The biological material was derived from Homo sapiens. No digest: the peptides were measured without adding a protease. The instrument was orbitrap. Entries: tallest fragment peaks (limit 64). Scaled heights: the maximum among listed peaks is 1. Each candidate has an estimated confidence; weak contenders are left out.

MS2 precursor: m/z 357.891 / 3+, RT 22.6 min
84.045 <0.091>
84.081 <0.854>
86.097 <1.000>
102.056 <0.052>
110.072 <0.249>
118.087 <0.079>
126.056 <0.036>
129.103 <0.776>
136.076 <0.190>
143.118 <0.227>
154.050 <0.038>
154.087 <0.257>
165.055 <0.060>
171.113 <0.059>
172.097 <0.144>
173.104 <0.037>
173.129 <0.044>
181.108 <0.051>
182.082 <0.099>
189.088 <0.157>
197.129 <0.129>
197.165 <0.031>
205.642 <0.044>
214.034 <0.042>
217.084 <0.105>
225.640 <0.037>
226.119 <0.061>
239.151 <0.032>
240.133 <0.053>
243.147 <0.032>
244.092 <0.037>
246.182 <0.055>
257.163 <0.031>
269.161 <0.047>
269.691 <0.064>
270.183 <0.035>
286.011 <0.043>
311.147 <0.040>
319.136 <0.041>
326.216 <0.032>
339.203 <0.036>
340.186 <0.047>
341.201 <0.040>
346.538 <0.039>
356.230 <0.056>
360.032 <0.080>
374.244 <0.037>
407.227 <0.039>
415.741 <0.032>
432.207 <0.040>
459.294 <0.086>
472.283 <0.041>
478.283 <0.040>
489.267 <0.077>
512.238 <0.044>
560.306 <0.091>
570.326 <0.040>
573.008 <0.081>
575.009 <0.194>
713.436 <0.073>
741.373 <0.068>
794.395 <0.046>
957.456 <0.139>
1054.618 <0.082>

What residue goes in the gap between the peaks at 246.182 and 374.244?
The peaks are 128.062 apart, matching glutamine (Q) with residue mass 128.059.

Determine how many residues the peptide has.
Length: 9 residues.

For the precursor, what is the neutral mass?
It is 1070.651 Da, since (m/z − 1.00728) × 3 gives that value.

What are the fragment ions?
118.087,y1
246.182,y2
374.244,y3
489.267,y4
415.741,y7^2
472.283,y8^2
356.230,b3
570.326,y5-18
407.227,y7-17^2
339.203,b3-17
341.201,b6-17^2
84.045,immonium Q-17
84.081,immonium K-17
86.097,immonium L/I

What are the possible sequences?
* KLNKVDQKV (prob. 99%)

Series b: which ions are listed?
b3.